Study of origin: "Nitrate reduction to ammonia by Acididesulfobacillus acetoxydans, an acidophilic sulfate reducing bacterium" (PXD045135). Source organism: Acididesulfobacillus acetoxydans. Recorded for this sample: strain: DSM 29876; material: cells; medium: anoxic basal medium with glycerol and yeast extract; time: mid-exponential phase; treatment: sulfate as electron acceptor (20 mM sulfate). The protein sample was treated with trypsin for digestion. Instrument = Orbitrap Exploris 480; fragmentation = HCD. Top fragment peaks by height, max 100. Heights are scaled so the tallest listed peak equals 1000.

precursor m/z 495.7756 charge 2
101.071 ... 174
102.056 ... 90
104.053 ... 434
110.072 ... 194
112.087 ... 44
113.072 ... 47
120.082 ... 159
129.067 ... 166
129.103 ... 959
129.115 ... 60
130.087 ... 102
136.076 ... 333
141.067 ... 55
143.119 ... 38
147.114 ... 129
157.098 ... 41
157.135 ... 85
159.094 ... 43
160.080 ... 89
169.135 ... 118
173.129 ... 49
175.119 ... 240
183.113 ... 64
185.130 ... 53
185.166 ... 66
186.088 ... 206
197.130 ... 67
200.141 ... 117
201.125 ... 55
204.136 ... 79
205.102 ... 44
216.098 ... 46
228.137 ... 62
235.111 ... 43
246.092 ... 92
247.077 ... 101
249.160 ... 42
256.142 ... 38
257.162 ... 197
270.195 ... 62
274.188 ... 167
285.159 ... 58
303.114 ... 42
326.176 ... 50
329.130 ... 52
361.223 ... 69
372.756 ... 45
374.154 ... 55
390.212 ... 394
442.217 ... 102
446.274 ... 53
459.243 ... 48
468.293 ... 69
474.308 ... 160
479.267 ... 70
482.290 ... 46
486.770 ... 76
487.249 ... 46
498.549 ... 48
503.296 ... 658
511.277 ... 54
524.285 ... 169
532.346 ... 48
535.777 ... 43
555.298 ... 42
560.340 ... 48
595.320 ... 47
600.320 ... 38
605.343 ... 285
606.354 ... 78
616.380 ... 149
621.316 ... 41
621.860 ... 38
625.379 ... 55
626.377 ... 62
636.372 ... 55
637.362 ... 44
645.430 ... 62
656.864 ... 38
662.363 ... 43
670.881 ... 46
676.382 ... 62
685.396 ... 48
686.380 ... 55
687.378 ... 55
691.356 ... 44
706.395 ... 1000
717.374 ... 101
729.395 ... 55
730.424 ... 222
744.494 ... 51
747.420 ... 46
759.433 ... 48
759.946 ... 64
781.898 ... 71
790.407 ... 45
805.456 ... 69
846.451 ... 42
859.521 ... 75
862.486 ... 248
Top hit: GAGVTMSLVR
Estimated probability: 0.99
Mods: none; Precursor error: +3.9 ppm; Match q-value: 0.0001; Protein match: Molybdopterin molybdenumtransferase (DEACI_1417, A0A8S0W7T0); Location: 362-371; Protein's organism: Acididesulfobacillus acetoxydans; Precursor neutral mass: 989.537 Da; Order taken from the database: G1-A2, S7-L8
Marked peaks:
| m/z | ion |
|---|---|
| 101.071 | a2 |
| 104.053 | imm(M) |
| 112.087 | imm(R-NH3) |
| 129.067 | b2 |
| 129.115 | imm(R) |
| 175.119 | y1 |
| 186.088 | b3 |
| 228.137 | int(AGV) |
| 257.162 | y2-NH3 |
| 274.188 | y2 |
| 285.159 | b4 |
| 474.308 | y4 |
| 486.770 | precursor-H2O²⁺ |
| 605.343 | y5 |
| 706.395 | y6 |
| 717.374 | b8 |
| 805.456 | y7 |
| 862.486 | y8 |